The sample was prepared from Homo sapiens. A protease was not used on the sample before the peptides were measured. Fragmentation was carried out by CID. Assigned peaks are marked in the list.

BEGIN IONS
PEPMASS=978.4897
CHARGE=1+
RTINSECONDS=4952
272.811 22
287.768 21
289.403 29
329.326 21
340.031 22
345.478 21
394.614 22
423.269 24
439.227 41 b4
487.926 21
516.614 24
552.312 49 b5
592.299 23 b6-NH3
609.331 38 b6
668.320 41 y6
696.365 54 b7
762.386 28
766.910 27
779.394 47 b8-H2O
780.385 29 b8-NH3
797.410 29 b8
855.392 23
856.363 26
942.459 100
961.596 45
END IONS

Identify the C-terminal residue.
The residue is tyrosine (Y).

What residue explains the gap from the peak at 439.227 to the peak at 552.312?
The separation is 113.085, consistent with leucine or isoleucine (L/I) at residue mass 113.084.

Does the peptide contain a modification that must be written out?
Nope.

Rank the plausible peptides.
1) NPVQLGSTY	0.99

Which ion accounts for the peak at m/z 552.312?
Peak m/z 552.312 -> b5: the first 5 residues (NPVQL), charge 1+.

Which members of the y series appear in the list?
y6.

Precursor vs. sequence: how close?
Computed m/z 978.4891, giving +0.6 ppm error.